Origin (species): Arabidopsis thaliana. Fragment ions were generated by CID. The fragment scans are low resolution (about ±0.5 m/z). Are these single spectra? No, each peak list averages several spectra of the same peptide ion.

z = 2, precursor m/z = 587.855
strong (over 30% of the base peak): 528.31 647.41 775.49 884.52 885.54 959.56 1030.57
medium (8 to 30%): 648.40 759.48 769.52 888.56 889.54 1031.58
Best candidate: (itraq4)-AALQAGIDK(itraq4)
Reliability: 0.99
Lower-ranked matches: none found
Mods: an iTRAQ 4-plex tag on the N-terminus and an iTRAQ 4-plex tag on K9
Molecular formula: C46[13C]6H91N13[15N]2O15
Monoisotopic mass: 1173.6961 Da
Cleavages seen: 6 of 8
Protein: Chaperonin 60 subunit alpha 1, chloroplastic (CPN60A1, P21238)
Location: 59-67
Order taken from the database: A5-I7
Interpreted peaks: {"y5": 647.41, "y6": 775.49, "y7": 888.56, "y8": 959.56, "b4": 528.31, "b7": 769.52, "b8": 884.52, "y5 13C": 648.40, "b8 13C": 885.54, "y7 13C": 889.54}